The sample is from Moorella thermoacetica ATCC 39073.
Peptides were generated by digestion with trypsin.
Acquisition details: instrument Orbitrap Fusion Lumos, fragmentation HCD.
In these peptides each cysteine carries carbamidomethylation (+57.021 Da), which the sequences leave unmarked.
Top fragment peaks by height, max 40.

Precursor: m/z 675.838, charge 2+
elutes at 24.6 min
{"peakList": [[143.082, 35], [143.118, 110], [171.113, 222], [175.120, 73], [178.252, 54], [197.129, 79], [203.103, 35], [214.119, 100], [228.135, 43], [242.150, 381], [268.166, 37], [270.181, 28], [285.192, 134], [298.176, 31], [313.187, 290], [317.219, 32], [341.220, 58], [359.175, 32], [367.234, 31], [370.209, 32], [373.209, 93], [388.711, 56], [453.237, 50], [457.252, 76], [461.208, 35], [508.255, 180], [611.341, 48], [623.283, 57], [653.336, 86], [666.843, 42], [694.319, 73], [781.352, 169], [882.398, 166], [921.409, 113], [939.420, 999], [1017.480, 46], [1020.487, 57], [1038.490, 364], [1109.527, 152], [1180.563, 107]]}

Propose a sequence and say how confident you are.
VAAAVGTSADTMTR
Confidence: 99%

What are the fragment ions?
  939.420 y9
  242.150 b3
  1038.490 y10
  313.187 b4
  171.113 b2
  508.255 y4
  781.352 y7
  882.398 y8
  1109.527 y11
  285.192 a4
  921.409 y9-H2O
  143.118 a2
  1180.563 y12
  214.119 internal-AAA
  175.120 y1
  694.319 y6
  1020.487 y10-H2O
  623.283 y5
  228.135 internal-AVG
  143.082 internal-AA
  461.208 y9-H2O++